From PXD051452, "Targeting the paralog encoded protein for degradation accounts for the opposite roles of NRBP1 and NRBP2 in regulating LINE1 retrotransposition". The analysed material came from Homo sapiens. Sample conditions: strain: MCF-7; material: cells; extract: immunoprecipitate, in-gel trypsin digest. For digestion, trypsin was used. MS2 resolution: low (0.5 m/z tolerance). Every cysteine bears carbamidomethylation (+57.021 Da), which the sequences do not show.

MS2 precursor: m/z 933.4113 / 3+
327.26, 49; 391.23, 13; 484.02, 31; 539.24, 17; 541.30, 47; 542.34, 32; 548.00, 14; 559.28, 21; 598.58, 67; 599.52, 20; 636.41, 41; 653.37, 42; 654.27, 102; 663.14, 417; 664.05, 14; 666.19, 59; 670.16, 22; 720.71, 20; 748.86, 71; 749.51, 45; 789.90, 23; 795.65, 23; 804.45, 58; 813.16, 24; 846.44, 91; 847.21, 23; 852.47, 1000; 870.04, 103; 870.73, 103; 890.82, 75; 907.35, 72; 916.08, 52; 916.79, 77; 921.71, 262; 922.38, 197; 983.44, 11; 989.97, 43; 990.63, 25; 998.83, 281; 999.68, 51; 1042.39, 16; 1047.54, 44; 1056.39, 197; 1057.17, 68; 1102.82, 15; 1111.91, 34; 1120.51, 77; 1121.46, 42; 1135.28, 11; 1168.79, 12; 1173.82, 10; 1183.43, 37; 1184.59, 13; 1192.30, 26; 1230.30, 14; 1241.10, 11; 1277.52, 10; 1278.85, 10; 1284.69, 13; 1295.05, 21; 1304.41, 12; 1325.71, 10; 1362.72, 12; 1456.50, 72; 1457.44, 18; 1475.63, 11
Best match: EDGNE[+14.0157]EDKENQGDETQGQQPPQRR
ID confidence: moderate
Next best: E[+14.0157]DGNEEDKENQGDETQGQQPPQRR (very low)
Too few site-determining ions to place the modification firmly.
Source protein: Y-box-binding protein 1 (YBX1, P67809); Position in protein: 257-280; Neutral mass: 2797.212 Da
Marked peaks (top candidate): 327.26 y5^2; 541.30 b5-18; 559.28 b5; 636.41 y5-17; 653.37 y5; 663.14 y11^2; 666.19 y17^3; 670.16 b6-18; 748.86 y13^2; 813.16 y14^2; 846.44 y22-18^3 or y22-17^3; 852.47 y22^3 or b15^2; 870.04 y15^2; 916.79 b16^2; 998.83 y17^2; 1056.39 y18^2; 1120.51 y19^2; 1192.30 y20^2; 1456.50 b13-18; 1457.44 b13-18 isotope